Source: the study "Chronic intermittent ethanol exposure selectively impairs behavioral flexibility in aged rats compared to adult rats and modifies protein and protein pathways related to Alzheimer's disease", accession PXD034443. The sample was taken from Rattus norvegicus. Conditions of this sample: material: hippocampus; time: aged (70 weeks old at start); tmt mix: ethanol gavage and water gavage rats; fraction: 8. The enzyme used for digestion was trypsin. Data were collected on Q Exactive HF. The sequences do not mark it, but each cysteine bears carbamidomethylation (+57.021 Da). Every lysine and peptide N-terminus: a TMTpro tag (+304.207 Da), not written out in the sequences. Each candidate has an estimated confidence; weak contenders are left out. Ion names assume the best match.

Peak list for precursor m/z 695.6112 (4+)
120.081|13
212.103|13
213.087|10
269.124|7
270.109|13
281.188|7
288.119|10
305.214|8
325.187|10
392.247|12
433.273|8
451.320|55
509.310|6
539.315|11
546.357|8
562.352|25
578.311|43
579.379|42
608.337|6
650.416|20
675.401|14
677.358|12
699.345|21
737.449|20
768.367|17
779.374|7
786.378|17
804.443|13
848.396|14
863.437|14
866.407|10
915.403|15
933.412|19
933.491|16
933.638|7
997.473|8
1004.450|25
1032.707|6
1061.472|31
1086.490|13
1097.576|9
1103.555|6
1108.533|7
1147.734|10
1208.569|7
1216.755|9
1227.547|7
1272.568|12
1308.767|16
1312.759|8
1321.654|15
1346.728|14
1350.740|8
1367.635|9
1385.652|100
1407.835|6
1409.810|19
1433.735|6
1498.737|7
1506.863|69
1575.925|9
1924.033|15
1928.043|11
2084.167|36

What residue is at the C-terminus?
Lysine, K.

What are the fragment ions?
451.320,y1 +K
579.379,y2 +Q
650.416,y3 +A
737.449,y4 +S
1097.576,y8
392.247,b1 +S
539.315,b2 +F
699.345,b3 +C
786.378,b4 +S
933.412,b5 +M(+15.99)
1004.450,b6 +A
1061.472,b7 +G
1272.568,b9 +PN
1385.652,b10 +L
1498.737,b11 +I
562.352,y2-17
768.367,b4-18
915.403,b5-18
997.473,b7-64
1208.569,b9-64
1321.654,b10-64
1367.635,b10-18
212.103,int(PN)
269.124,int(GPN)
270.109,int(ESA-18)
288.119,int(ESA)
325.187,int(PNL)
509.310,int(PNLIA)
120.081,immonium F
305.214,cleaved tag

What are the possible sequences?
SFCSM(+15.99)AGPNLIAIGSSESAQK
Reliability: 99%

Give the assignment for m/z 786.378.
Peak at m/z 786.378, assigned b4: the first 4 residues (SFCS), charge 1+.